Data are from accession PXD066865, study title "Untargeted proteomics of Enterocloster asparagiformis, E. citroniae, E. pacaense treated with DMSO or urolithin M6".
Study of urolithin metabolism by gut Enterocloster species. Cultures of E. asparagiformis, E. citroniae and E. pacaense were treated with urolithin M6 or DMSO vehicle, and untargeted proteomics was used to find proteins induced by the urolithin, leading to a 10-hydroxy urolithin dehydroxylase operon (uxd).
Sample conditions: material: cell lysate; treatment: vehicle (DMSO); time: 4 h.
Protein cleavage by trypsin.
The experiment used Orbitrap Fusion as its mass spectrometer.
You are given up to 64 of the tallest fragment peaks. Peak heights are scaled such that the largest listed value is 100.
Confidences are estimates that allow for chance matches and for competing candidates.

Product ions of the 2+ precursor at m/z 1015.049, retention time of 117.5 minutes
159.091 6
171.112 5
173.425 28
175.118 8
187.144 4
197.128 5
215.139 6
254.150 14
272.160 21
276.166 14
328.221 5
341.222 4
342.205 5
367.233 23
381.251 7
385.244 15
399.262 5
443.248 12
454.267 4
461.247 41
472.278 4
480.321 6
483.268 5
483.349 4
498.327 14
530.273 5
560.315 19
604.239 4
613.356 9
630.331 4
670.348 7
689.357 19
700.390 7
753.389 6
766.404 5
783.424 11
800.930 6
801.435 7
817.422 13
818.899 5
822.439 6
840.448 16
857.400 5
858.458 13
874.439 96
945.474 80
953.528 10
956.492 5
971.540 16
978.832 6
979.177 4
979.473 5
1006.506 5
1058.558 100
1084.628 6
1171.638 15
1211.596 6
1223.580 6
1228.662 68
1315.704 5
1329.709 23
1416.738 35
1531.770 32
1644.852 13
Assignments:
y1 +R	175.12
y2 +T	276.17
y4 +GQ	461.25
y5 +V	560.32
y6 +E	689.36
y7 +Q	817.42
y8 +G	874.44
y9 +A	945.47
y10 +L	1058.56
y11 +I	1171.64
y12 +G	1228.66
y13 +T	1329.71
y14 +S	1416.74
y15 +D	1531.77
y16 +L	1644.85
b2 +AV	171.11
b3 +T	272.16
b4 +L	385.24
b5 +L	498.33
b6 +D	613.36
b7 +S	700.39
b8 +T	801.44
b9 +G	858.46
b10 +I	971.54
b11 +L	1084.63
b3-H2O	254.15
b4-H2O	367.23
b5-H2O	480.32
b8-H2O	783.42
b9-H2O	840.45
b10-H2O	953.53
TL-CO internal	187.14
TL-H2O internal	197.13
TL internal	215.14
TLL internal	328.22
LLD internal	342.21
TLLD internal	443.25
Peptide: AVTLLDSTGILAGQEVGQTR (99%)
Mods: none
Formula: C86H149N25O31
Calculated monoisotopic mass: 2028.0851 Da
Intensity explained: 83%
Backbone bonds with an ion: 17 of 19
Measured neutral mass: 2028.083 Da
Order not fixed by the main ion series: A1-V2, G17-Q18